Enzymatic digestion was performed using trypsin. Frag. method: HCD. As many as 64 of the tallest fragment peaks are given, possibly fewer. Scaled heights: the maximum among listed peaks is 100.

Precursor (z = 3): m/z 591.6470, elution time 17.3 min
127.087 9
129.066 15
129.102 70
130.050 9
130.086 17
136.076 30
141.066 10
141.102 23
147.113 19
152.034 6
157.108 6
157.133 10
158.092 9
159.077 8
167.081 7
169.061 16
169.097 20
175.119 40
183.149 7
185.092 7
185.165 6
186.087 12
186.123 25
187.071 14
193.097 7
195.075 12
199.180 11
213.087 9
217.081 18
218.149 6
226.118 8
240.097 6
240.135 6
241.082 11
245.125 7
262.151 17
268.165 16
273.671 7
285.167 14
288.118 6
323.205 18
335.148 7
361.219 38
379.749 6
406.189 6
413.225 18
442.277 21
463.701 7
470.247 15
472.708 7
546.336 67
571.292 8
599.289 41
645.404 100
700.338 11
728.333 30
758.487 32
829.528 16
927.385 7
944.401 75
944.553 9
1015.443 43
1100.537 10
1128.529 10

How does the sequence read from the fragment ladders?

Precursor: m/z 591.6470; charge: 3+; neutral mass: 1771.919 Da.

y series | from C-terminus | start H2O + H+ (19.018):
y1 175.119: +156.101 = R
y2 262.151: +87.032 = S
y3 361.219: +99.068 = V
y4 546.336: +185.117 = K(+57.02)
y5 645.404: +99.068 = V
y6 758.487: +113.083 = L/I
y7 829.528: +71.041 = A
y8 944.553: +115.025 = D
Taking the last y ion from MH+ leaves 828.37 = a gap, not read here

Stepping through the b ions from the N-terminus, beginning from a proton (1.007):
b2 285.167: +284.160 = a gap that fits Q + R (order open)
b3 413.225: +128.058 = Q
b4 470.247: +57.022 = G
b5 599.289: +129.042 = E
b6 728.333: +129.044 = E
b8 944.401: +216.068 = a gap that fits D + T, or E + S (order open)
b9 1015.443: +71.042 = A
b10 1128.529: +113.086 = L/I

Across the two ladders, b 728.333 to the complement of y 944.553: 101.05 = T

Together the steps give <gap 284.160>QGEETDALVK[+57.0215]VSR, with each open stretch written as its mass. Each L may be isoleucine.

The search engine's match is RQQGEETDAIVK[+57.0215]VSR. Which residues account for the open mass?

RQ accounts for the 284.160 gap (calc. 284.160).
The peptide's calculated mass is 1771.918 Da.

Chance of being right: 90%
Ions assigned: y1 175.119; y2 262.151; y3 361.219; y4 546.336; y4^2+ 273.671; y5 645.404; y5^2+ 323.205; y6 758.487; y6^2+ 379.749; y7 829.528; y8 944.553; b2 285.167; b3 413.225; b4 470.247; b5 599.289; b6 728.333; b8 944.401; b8^2+ 472.708; b9 1015.443; b10 1128.529; y1-H2O 157.108; y1-NH3 158.092; y2-NH3 245.125; b7-H2O^2+ 406.189; b8-NH3 927.385; b8-H2O^2+ 463.701; a5 571.292; a6 700.338; a10 1100.537; internal GE-CO 159.077; internal GE-H2O 169.061; internal QG 186.087; internal GE 187.071; internal TD 217.081; internal TDA 288.118